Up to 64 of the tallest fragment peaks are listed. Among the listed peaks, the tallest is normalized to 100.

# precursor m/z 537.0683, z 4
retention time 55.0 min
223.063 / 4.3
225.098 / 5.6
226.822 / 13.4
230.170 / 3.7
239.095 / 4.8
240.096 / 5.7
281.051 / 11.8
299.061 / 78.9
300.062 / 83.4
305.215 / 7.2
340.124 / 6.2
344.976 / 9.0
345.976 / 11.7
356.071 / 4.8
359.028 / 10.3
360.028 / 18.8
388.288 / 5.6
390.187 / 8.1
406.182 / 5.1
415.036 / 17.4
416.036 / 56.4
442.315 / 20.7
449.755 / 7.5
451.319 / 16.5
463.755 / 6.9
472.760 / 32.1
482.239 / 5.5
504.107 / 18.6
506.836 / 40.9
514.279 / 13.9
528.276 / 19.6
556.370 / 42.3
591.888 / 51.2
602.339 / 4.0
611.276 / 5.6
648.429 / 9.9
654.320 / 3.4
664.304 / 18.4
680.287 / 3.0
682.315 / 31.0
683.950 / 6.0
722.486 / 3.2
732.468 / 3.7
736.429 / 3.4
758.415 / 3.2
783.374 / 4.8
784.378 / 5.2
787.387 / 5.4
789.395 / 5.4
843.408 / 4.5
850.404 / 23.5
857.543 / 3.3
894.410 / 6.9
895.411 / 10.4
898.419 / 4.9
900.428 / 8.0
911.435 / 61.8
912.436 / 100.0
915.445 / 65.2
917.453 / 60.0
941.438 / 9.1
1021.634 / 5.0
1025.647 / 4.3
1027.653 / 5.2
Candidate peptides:
1) SHDGLTAPAIAVEK[TMTpro]K[TMTpro] - near certain
Formula: C83[13C]14H163N21[15N]4O28; Monoisotopic mass: 2144.2450 Da; Explained intensity: 26%; Backbone bonds with an ion: 11 of 14; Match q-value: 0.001; Source protein: Large ribosomal subunit protein bL32 (rpmF, Q6MLJ4); Location: 18-32; Organism: Bdellovibrio bacteriovorus
Peak labels:
| m/z | ion |
|---|---|
| 451.319 | y(1)+ |
| 442.315 | y(2)++ |
| 506.836 | y(3)++ |
| 556.370 | y(4)++ |
| 591.888 | y(5)++ |
| 648.429 | y(6)++ |
| 683.950 | y(7)++ |
| 732.468 | y(8)++ |
| 225.098 | b(2)+ |
| 340.124 | b(3)+ |
| 611.276 | b(6)+ |
| 682.315 | b(7)+ |
| 390.187 | b(8)++ |
| 850.404 | b(9)+ |
| 664.304 | b(7)-H2O+ |
| 654.320 | a(7)+ |
| 305.215 | whole tag |

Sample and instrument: Enzyme used for proteolysis: trypsin. The mass spectrometer used for acquisition was Orbitrap Fusion Lumos.